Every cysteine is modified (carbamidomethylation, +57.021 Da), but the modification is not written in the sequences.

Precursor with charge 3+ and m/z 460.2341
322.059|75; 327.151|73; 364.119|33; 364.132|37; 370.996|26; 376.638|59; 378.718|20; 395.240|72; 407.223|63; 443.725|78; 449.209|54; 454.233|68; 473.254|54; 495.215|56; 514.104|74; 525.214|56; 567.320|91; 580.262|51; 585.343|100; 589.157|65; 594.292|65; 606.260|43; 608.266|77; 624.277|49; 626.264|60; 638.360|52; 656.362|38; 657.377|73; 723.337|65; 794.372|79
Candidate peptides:
  EHDIEVALTHSK 90%
Modified residues: none
Molecular formula: C59H95N17O21
Monoisotopic mass: 1377.6888 Da
Precursor error: -6.1 ppm
Explained intensity: 37%
Cleavages seen: 5 of 11
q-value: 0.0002
Stretches of unproven order: E1-I4, T9-K12
Peaks accounted for: b3-18 at 364.12 | b8^2+ at 454.23 | b4 at 495.22 | y5-18 at 567.32 | y5 at 585.34 | b5-18 at 606.26 | b5 at 624.28 | y6-18 at 638.36 | y6 at 656.36 | b6 at 723.34 | b7 at 794.37

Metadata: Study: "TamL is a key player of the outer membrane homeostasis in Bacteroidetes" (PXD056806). The sample comes from Flavobacterium johnsoniae. Digest: trypsin. Which instrument? timsTOF Pro.